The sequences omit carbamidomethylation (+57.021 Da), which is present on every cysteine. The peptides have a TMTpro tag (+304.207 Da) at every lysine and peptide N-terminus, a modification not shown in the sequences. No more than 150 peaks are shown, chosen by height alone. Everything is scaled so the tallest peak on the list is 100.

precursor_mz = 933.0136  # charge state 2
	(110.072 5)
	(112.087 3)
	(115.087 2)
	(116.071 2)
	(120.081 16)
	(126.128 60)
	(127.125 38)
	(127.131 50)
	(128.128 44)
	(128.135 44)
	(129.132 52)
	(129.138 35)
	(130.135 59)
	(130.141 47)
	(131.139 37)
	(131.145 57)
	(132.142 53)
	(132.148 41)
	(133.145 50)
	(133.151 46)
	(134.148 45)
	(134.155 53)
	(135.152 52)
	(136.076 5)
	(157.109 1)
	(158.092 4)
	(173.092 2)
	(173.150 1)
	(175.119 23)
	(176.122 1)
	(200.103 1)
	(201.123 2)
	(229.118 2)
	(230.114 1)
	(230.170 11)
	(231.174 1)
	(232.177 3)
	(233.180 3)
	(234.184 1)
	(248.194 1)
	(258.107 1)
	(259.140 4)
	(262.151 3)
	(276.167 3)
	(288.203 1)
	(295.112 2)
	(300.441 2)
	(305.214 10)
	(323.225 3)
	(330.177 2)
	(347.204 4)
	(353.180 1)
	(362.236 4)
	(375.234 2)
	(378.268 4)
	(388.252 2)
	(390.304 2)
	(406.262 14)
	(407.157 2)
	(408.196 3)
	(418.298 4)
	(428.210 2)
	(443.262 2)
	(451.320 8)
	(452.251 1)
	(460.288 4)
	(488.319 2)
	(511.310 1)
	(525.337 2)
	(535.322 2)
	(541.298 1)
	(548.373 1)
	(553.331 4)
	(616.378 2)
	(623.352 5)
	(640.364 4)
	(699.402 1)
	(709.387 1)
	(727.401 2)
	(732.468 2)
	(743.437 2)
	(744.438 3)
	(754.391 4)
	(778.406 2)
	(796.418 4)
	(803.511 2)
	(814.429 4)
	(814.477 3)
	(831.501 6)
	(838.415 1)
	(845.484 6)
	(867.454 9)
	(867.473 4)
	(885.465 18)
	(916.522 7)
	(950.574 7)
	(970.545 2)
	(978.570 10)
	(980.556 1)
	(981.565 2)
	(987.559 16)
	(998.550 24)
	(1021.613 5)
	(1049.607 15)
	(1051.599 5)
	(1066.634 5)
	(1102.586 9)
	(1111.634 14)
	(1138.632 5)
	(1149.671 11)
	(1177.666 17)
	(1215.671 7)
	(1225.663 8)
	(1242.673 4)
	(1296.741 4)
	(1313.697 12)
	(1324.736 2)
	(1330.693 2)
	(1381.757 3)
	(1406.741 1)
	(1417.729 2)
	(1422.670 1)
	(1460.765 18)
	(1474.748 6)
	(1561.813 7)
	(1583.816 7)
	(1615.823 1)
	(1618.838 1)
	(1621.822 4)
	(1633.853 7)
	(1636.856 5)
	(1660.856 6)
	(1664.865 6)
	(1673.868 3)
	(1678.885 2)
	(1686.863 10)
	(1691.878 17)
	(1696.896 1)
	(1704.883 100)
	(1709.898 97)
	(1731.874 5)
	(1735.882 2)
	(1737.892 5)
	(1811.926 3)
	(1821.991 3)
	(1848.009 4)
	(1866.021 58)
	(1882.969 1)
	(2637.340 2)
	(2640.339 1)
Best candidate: TFSSSALLMYLATR
Reliability: very strong
Mods: only the fixed ones | Calculated mass: 1864.0089 Da | Precursor mass error: +2.0 ppm | Backbone bonds with an ion: 13 of 13 | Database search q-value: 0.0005 | From protein: Laminin subunit alpha-2 (LAMA2, P24043) | Organism: Homo sapiens | Observed mass: 1864.013 Da | Residues whose order the peaks leave open: none
Peak annotations:
112.087,immonium R-NH3
120.081,immonium F
126.128,reporter
127.125,reporter
127.131,reporter
128.128,reporter
128.135,reporter
129.132,reporter
129.138,reporter
130.135,reporter
130.141,reporter
131.139,reporter
131.145,reporter
132.142,reporter
132.148,reporter
133.145,reporter
133.151,reporter
134.148,reporter
134.155,reporter
135.152,reporter
136.076,immonium Y
157.109,y(1)-H2O
158.092,y(1)-NH3
175.119,y(1)
176.122,y(1) M+1
259.140,y(2)-NH3
276.167,y(2)
305.214,whole tag
330.177,y(3)-NH3
347.204,y(3)
378.268,a(1)
406.262,b(1)
408.196,internal LMY
443.262,y(4)-NH3
460.288,y(4)
525.337,a(2)
535.322,b(2)-H2O
553.331,b(2)
623.352,y(5)
640.364,b(3)
699.402,a(4)
709.387,b(4)-H2O
727.401,b(4)
754.391,y(6)
796.418,b(5)-H2O
814.429,b(5)
867.454,b(6)-H2O
867.473,y(7)
885.465,b(6)
980.556,y(8)
998.550,b(7)
1051.599,y(9)
1111.634,b(8)
1138.632,y(10)
1225.663,y(11)
1242.673,b(9)

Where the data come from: Material from Homo sapiens was analysed. enzyme=trypsin. MS instrument: Q Exactive HF-X. Where isotope peaks gave a fragment's charge, it was converted to its singly charged m/z.